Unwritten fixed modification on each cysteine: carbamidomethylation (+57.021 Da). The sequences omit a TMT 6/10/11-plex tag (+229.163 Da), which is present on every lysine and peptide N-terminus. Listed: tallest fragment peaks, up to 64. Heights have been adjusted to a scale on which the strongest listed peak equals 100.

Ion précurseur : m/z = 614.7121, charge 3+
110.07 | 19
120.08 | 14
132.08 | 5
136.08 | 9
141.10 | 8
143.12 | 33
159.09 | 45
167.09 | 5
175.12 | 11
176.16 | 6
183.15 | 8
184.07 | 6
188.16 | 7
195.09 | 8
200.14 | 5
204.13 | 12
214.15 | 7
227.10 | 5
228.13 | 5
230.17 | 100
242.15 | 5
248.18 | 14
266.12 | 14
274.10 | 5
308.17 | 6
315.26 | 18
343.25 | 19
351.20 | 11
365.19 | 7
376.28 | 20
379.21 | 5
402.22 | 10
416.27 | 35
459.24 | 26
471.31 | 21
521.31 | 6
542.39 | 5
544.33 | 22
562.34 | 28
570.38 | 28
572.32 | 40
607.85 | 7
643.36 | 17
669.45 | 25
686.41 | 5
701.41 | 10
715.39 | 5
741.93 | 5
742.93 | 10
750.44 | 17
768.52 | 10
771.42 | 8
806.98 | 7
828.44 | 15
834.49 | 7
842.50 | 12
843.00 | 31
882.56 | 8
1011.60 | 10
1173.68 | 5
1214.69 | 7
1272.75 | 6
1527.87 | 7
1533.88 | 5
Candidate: IQVVVNELRGEK
Match probability: 99%
Other possibilities: n/a
Modifications: only the fixed ones
Formula: C76[13C]8H146N20[15N]2O23
Precursor error: +0.2 ppm
Intensity explained: 44%
Backbone bonds with an ion: 9 of 11
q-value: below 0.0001
Measured neutral mass: 1841.114 Da
Order not fixed by the main ion series: L8-R9, G10-E11
Identified fragments: intact tag 230.17, y5++ 416.27, b3 570.38, y3 562.34, b4 669.45, y3-H2O 544.33, b2 471.31, y1 376.28, b1 343.25, a1 315.26, y11++ 750.44, b5 768.52, y4-NH3 701.41, b7 1011.60, b6 882.56, y9 1272.75, y8 1173.68, y11-NH3++ 741.93, a3 542.39, y10++ 686.41

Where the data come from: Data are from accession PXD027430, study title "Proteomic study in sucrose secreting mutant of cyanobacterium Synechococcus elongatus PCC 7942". Taxon: Synechococcus elongatus PCC 7942 = FACHB-805. The sample: strain: PCC 7942. Proteolytic enzyme: trypsin. MS used: Q Exactive HF.